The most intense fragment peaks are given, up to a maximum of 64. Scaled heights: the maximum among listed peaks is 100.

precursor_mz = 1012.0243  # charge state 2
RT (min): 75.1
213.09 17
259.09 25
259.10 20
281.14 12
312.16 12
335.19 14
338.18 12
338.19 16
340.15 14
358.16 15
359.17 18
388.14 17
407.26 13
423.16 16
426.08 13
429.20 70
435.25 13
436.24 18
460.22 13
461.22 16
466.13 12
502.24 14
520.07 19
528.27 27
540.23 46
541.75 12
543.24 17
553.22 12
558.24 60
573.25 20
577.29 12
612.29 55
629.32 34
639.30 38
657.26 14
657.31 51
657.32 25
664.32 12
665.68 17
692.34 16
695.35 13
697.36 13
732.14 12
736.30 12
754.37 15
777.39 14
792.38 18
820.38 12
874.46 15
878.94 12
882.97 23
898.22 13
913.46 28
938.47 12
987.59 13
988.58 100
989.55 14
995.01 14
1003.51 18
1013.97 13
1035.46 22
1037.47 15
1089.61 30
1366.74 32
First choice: EEVAEVYNTPLLDLVYR (confidence 99%)
Modified residues: none
Molecular formula: C92H143N21O30
Theoretical neutral mass: 2022.0310 Da
Mass error: +1.5 ppm
Intensity explained: 45%
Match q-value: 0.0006
Protein: biotin synthase (CHLRE_06g261150v5, A0A2K3DMR7)
Position in protein: 67-83
Protein's organism: Chlamydomonas reinhardtii
Measured neutral mass: 2022.034 Da
Residues whose order the peaks leave open: P10-V15, Y16-R17
Peak annotations:
338.18 y2
988.58 y8
1089.61 y9
1366.74 y11
882.97 y15^2
259.09 b2
358.16 b3
429.20 b4
558.24 b5
657.31 b6
820.38 b7
1035.46 b9
874.46 y15-17^2
340.15 b3-18
540.23 b5-18
639.30 b6-18
629.32 a6
1003.51 precursor-17^2

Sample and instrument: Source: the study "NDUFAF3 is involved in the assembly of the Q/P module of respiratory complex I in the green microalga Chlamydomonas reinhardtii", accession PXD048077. Source species: Chlamydomonas reinhardtii. Conditions of this sample: material: purified mitochondria; extract: immunoprecipitation eluate. Enzyme: trypsin. Recorded on Q Exactive.